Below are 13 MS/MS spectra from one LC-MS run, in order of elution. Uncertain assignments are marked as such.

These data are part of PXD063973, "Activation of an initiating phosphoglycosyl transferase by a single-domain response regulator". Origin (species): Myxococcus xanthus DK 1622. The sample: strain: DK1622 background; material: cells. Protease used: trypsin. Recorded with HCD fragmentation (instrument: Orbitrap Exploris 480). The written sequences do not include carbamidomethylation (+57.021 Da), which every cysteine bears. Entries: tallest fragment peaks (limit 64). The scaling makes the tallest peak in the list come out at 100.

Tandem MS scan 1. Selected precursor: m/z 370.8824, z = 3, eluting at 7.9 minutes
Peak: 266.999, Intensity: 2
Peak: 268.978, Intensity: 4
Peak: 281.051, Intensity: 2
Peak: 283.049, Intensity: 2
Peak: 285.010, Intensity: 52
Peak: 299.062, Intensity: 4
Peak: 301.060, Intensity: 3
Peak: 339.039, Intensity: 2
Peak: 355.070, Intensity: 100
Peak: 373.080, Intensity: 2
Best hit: no confident match

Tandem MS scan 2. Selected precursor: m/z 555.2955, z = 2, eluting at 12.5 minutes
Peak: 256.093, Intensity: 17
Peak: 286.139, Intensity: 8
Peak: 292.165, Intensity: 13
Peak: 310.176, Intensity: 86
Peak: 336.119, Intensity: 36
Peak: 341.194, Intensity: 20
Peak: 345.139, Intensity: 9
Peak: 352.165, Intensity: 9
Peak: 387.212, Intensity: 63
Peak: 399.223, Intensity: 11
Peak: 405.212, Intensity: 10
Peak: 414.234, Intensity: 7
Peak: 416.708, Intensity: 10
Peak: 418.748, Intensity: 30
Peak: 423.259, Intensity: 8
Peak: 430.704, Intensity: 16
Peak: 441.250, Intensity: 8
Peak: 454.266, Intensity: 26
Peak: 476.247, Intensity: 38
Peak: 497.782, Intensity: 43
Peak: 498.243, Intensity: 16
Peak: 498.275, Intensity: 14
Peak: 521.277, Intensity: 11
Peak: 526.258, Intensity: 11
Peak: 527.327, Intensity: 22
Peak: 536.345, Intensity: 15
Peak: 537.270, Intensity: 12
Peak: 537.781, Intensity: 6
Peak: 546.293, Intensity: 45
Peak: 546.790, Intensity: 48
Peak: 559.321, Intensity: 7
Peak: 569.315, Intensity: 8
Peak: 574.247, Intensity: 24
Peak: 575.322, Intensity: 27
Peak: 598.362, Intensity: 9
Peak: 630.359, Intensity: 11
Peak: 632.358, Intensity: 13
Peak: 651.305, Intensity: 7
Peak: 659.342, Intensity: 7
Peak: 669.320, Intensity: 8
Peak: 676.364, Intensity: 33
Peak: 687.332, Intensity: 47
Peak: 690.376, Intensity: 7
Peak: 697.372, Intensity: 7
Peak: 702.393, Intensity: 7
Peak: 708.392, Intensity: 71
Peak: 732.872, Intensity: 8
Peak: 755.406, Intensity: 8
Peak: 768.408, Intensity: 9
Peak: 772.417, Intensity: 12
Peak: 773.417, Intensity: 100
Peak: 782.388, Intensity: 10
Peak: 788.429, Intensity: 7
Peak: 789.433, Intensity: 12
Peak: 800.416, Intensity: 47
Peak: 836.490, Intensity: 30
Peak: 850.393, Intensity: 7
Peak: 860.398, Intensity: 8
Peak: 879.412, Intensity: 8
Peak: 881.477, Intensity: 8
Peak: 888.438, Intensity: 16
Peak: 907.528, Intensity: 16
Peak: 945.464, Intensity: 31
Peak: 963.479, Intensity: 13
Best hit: unknown
Some peaks fit a peptide that may have been co-isolated: YGDPTVATER (2+), giving b3 336.119, y3 405.212, y4 476.247, y6 676.364, y7 773.417, y8 888.438, y9 945.464

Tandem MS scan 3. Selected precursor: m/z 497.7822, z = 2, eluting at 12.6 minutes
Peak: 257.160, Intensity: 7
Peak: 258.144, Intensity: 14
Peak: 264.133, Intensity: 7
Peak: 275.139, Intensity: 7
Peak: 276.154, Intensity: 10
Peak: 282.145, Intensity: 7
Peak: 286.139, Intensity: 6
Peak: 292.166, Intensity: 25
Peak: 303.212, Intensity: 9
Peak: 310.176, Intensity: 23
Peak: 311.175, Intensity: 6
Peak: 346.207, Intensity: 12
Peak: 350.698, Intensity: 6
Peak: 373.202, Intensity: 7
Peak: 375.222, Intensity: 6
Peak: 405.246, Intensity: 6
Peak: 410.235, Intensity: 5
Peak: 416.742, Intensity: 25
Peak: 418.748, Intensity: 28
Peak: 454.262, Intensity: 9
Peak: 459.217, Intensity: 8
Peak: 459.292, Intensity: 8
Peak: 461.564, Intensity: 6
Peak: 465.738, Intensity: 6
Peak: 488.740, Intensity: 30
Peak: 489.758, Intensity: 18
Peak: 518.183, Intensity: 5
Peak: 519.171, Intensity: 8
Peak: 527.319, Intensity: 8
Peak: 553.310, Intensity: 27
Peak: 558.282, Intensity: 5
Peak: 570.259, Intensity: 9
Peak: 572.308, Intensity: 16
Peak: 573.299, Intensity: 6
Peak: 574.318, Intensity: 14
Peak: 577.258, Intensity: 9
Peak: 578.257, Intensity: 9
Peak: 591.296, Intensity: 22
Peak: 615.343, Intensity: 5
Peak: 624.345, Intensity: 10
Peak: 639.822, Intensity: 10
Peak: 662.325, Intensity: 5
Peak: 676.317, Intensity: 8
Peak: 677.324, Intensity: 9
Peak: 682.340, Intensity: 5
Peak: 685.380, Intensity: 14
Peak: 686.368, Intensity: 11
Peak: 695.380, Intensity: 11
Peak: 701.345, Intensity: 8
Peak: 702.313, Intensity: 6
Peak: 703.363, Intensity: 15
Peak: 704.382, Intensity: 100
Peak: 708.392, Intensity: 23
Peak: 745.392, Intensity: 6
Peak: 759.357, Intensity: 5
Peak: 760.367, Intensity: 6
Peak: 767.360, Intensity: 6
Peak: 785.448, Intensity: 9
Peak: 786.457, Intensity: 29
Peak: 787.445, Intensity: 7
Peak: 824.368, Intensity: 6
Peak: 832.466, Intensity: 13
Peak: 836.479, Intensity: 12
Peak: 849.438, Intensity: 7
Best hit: not identified

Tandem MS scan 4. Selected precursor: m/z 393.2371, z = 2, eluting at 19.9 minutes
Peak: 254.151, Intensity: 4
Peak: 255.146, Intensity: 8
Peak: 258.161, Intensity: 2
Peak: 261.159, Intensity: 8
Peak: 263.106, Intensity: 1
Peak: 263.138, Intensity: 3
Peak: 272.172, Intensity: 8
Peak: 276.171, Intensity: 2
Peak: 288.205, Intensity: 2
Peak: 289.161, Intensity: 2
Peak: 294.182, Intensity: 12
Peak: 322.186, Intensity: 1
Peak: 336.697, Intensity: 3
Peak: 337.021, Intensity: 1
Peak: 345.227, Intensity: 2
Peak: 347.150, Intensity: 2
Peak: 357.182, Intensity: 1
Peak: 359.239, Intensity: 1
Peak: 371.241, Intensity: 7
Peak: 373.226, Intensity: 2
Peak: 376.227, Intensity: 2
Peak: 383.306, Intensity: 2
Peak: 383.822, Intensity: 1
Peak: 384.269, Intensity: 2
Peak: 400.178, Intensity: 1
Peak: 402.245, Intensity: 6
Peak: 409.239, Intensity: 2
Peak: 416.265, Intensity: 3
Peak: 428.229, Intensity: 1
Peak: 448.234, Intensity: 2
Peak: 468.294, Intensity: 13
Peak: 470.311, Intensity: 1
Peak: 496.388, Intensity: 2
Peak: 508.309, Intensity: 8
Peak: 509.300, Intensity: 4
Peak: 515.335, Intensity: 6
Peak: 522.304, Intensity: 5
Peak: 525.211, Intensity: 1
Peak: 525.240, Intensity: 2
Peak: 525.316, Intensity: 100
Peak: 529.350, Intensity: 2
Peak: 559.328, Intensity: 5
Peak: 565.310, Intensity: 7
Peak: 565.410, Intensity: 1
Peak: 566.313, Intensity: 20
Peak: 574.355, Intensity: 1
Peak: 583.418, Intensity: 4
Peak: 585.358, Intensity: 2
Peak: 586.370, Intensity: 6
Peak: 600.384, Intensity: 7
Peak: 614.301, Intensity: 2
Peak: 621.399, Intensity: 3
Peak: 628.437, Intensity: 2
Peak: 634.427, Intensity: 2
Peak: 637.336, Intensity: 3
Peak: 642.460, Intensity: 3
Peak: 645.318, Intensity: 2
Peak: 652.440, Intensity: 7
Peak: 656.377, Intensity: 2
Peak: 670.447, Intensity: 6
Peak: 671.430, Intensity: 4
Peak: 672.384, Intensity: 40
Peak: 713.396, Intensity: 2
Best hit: not identified

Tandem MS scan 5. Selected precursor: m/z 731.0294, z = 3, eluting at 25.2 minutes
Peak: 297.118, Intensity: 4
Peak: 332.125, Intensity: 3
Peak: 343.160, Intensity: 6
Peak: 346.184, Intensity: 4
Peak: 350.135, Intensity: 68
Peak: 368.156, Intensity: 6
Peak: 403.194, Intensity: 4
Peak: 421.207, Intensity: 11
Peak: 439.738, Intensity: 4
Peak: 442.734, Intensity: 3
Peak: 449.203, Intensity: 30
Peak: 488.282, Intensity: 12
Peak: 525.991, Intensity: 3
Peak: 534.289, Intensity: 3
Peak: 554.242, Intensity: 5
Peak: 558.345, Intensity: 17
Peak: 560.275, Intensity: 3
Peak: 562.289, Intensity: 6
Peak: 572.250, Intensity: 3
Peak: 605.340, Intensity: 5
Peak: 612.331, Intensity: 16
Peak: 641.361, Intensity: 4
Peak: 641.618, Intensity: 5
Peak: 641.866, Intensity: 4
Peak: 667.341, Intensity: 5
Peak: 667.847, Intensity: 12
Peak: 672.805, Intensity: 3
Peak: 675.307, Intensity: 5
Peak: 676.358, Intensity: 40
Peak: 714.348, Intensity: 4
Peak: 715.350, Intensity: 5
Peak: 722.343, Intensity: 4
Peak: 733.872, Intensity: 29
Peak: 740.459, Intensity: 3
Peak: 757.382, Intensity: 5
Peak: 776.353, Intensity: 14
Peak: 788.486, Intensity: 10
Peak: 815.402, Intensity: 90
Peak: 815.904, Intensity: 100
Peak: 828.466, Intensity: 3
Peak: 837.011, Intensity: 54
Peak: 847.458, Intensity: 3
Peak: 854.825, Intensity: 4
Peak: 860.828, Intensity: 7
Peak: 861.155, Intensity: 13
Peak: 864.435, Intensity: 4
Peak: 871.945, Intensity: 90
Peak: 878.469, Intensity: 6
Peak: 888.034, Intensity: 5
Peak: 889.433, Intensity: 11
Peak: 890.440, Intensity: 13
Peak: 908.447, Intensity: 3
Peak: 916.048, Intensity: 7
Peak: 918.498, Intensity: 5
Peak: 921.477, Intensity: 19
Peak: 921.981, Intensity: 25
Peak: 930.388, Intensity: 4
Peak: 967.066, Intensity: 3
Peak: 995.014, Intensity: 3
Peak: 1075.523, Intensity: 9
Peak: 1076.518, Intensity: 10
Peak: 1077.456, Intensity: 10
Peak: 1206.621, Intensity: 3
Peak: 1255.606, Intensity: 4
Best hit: SDFVIYDQPNVRPGDIEAR - 99%
Error: -1.9 ppm
Intensity explained: 64%
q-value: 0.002
Ion assignments:
332.125,b3-H2O
350.135,b3
421.207,a4
449.203,b4
488.282,y4
534.289,a5
562.289,b5
612.331,y11++
667.847,y12-NH3++
676.358,y12++
733.872,y13++
757.382,y7
815.402,y14++
815.904,y14++ isotope
871.945,y15++
921.477,y16++
921.981,y16++ isotope
995.014,y17++
1206.621,y11-NH3

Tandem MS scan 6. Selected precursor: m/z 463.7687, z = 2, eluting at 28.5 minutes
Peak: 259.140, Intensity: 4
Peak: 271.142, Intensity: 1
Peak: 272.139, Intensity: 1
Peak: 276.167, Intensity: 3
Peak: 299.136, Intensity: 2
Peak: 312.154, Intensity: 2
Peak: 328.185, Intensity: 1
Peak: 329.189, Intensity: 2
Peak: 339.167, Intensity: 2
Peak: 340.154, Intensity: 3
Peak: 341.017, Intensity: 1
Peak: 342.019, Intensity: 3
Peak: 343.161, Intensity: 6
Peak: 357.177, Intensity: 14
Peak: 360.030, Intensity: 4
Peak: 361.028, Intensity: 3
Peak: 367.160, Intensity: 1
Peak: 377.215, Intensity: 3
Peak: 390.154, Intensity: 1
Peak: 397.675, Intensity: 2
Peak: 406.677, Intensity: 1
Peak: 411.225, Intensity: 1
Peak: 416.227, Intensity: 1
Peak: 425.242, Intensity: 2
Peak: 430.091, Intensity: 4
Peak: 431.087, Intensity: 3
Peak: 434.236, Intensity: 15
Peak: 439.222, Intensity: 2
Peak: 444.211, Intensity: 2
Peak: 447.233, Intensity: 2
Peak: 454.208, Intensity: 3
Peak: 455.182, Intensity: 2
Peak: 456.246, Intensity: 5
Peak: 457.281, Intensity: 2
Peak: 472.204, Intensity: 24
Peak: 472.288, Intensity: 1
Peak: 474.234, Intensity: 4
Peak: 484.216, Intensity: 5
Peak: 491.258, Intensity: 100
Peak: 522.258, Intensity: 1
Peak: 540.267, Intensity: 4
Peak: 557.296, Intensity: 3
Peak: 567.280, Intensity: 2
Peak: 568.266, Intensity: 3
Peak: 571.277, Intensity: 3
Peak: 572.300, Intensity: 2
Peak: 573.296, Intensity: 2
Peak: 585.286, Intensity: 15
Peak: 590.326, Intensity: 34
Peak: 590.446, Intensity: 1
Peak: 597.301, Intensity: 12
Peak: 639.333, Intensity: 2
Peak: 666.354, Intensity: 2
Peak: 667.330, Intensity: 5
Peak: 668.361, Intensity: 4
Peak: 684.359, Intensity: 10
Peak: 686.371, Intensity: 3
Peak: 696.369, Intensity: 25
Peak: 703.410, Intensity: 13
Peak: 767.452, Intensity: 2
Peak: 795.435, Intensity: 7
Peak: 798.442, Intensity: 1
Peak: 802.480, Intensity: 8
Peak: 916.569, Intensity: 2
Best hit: no confident match
Some peaks fit a peptide that may have been co-isolated: DLNEIVLVGGTTR (3+), giving y2 276.167, b3 343.161, y3 377.215, y4 434.236, b4 472.204, y5 491.258, b5 585.286, y6 590.326, b6 684.359, y7 703.410, y8 802.480

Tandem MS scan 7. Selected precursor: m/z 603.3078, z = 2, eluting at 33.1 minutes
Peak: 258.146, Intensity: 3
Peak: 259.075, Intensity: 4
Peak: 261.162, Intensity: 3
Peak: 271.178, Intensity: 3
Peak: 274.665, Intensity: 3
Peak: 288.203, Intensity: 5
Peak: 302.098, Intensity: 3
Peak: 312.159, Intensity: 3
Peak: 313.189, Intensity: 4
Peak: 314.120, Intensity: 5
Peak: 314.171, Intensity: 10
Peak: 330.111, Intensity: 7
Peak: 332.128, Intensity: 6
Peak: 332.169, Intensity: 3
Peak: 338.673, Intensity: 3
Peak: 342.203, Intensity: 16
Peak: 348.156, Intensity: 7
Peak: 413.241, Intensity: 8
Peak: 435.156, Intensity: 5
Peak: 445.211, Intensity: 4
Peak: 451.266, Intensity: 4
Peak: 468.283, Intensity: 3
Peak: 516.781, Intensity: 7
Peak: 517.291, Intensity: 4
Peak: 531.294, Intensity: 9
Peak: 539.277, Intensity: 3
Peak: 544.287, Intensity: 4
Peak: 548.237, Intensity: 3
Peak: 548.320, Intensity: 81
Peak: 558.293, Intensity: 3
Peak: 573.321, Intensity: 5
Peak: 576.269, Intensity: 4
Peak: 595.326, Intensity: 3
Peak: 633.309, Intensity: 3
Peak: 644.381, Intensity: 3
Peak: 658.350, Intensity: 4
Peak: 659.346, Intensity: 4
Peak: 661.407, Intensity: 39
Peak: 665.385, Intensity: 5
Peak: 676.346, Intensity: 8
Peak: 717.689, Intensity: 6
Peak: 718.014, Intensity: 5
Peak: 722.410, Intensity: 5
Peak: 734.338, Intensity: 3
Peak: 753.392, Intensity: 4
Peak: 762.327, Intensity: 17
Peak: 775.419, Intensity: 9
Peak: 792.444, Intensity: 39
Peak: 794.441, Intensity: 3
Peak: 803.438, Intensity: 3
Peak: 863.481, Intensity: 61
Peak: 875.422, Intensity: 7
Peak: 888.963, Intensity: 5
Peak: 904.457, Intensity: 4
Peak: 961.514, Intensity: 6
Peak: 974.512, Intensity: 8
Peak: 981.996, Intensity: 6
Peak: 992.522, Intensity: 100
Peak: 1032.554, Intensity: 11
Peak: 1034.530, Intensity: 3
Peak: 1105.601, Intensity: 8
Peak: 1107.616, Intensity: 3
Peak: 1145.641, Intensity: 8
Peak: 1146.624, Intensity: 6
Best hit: not identified
Some peaks fit a peptide that may have been co-isolated: VLEAMLPYLR (2+), giving y2 288.203, b3 342.203, b4 413.241, y3 451.266, y4 548.320, y5 661.407, y6 792.444, y7 863.481, y8 992.522, y9 1105.601

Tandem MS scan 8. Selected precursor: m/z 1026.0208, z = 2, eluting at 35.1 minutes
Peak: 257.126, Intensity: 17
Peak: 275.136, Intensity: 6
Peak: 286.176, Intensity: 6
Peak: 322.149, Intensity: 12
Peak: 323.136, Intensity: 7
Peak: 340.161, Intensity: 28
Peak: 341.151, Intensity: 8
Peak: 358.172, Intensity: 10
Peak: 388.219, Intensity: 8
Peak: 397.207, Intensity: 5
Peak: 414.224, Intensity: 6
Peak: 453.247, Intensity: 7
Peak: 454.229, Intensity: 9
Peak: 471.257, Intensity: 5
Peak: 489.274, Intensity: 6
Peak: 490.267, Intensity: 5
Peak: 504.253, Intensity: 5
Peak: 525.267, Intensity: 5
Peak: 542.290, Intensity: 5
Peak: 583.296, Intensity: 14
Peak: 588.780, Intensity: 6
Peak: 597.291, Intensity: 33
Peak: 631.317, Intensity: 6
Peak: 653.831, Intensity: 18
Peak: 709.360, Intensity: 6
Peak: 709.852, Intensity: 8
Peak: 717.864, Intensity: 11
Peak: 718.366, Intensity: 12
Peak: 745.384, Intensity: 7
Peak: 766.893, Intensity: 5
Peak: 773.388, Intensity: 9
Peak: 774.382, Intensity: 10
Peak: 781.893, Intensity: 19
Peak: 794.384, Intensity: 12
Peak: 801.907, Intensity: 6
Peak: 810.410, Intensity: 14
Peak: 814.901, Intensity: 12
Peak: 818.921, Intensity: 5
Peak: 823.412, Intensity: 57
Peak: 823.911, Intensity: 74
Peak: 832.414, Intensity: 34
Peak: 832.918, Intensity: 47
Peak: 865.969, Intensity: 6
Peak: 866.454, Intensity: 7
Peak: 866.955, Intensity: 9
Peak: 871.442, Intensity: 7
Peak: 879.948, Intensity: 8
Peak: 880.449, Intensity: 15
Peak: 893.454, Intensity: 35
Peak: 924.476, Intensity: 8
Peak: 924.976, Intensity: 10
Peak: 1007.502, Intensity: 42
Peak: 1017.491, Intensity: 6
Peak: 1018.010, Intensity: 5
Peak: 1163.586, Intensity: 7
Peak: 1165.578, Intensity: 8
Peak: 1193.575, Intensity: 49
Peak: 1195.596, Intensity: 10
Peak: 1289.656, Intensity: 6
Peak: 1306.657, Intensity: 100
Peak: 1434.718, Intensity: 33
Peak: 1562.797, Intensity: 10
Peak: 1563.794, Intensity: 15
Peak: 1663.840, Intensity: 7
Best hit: no reliable match

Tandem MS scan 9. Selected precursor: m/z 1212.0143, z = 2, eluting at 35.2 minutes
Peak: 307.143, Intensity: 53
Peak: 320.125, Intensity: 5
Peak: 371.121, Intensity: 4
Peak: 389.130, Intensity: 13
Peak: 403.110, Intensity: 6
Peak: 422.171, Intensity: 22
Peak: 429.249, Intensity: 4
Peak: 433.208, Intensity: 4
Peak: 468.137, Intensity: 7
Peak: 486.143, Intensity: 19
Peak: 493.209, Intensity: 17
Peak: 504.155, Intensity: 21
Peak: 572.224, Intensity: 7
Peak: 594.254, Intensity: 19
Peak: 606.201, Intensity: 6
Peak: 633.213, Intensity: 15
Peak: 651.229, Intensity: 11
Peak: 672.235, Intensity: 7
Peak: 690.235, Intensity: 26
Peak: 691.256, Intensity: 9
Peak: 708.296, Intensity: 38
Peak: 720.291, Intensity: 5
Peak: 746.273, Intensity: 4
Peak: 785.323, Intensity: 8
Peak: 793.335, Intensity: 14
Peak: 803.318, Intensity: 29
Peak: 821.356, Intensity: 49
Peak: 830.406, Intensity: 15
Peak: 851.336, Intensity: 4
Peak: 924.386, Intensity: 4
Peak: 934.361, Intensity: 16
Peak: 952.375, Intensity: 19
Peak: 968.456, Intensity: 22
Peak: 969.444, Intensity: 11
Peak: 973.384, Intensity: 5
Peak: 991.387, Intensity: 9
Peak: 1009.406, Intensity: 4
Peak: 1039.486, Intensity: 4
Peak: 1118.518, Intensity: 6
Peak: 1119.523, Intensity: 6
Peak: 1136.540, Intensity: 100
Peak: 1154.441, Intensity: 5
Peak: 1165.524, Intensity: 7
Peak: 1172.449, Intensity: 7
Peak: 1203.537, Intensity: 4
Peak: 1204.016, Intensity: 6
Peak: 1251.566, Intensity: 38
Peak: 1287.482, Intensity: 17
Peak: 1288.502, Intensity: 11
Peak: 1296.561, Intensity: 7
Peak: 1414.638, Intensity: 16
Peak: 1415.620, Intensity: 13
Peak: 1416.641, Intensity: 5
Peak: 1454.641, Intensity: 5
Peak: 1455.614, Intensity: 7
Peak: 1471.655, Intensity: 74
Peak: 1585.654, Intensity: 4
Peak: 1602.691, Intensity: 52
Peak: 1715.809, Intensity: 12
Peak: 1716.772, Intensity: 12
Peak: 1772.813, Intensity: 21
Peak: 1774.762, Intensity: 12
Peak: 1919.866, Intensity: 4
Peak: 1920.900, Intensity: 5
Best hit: not identified
Some peaks fit a peptide that may have been co-isolated: TGDDDFGLMGYDPAFLNTANCK (2+), giving y2 307.143, b4 389.130, b5 504.155, b6 651.229, b9 952.375, b11 1172.449, b12 1287.482

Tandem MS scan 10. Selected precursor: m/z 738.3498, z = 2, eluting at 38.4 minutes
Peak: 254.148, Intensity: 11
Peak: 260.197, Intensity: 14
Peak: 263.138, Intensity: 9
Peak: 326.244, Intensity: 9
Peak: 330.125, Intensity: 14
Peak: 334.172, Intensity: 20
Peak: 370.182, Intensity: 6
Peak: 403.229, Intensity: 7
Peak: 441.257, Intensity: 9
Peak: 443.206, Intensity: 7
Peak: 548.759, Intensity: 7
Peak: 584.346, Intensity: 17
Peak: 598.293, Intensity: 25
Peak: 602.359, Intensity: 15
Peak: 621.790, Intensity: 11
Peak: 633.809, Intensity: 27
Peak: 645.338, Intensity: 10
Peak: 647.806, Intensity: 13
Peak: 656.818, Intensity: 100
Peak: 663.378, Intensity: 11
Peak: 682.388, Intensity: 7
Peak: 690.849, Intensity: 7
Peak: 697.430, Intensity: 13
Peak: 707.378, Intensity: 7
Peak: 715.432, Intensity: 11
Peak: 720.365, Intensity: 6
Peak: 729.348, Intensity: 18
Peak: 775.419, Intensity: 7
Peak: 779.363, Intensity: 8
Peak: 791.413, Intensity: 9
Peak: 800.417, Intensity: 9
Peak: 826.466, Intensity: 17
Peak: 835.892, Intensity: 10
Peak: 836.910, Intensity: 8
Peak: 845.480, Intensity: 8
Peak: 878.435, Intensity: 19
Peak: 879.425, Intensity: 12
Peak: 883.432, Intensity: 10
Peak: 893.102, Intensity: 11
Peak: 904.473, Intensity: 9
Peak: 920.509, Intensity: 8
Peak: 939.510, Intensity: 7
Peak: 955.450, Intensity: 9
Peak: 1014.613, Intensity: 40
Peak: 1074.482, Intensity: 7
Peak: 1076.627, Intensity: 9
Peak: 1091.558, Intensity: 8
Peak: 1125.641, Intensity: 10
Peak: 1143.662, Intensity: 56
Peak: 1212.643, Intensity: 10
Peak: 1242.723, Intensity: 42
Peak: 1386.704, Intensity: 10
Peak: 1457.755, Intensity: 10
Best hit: none found

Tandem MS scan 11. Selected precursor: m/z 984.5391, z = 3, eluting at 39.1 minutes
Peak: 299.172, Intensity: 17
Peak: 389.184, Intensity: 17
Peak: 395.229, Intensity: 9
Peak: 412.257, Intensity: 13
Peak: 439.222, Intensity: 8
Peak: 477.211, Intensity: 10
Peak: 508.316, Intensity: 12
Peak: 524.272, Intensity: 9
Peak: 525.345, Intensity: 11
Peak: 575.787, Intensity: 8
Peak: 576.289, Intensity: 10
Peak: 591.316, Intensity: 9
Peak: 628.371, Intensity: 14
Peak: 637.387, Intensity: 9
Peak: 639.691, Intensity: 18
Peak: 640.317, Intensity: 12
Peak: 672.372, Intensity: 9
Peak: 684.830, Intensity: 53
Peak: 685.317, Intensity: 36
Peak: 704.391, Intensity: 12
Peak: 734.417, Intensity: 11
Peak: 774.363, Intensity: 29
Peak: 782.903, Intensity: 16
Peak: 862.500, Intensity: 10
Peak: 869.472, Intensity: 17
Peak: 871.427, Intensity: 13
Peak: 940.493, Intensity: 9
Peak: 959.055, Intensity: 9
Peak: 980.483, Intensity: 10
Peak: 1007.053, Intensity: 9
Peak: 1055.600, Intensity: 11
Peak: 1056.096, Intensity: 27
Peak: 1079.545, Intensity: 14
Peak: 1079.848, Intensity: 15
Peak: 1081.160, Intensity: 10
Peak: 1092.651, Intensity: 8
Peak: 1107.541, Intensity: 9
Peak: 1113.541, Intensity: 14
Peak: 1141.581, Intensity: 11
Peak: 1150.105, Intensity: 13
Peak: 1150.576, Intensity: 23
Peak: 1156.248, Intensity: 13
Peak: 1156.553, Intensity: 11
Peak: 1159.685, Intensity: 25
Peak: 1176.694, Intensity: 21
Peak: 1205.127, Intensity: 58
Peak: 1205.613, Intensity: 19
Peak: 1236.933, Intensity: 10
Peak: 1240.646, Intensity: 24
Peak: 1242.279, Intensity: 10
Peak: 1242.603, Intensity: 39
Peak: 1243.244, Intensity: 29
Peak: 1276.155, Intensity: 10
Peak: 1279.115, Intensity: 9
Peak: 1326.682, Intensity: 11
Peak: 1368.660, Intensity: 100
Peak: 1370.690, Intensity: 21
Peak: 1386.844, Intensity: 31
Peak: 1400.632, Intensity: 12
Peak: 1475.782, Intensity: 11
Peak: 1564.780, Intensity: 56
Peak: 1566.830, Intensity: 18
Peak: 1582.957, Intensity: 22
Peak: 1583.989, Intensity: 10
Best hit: not identified

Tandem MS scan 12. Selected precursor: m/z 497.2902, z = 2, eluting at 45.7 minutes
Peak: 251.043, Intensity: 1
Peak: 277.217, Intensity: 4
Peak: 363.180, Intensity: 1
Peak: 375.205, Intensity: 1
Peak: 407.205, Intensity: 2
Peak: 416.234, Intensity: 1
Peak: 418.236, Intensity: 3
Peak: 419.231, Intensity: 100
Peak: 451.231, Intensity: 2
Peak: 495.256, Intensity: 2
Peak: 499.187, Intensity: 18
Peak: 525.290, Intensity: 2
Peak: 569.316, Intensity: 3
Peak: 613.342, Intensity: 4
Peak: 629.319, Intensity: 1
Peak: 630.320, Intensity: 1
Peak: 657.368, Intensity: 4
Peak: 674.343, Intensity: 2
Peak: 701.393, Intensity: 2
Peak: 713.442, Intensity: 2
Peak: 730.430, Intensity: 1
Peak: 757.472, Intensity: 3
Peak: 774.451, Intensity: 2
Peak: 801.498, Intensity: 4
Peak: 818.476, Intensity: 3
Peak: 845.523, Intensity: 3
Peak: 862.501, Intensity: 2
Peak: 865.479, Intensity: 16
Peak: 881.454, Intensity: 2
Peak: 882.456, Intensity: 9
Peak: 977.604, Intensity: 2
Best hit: no reliable match

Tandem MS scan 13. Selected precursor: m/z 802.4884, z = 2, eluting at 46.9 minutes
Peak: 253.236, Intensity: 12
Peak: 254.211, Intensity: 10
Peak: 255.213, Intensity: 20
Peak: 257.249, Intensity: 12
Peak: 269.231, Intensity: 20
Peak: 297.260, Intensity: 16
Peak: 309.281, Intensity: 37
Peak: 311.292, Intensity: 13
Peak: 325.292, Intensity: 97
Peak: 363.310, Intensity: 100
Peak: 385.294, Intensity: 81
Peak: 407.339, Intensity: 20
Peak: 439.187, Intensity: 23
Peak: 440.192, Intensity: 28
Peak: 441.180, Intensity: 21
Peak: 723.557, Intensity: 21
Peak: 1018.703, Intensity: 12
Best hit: unassigned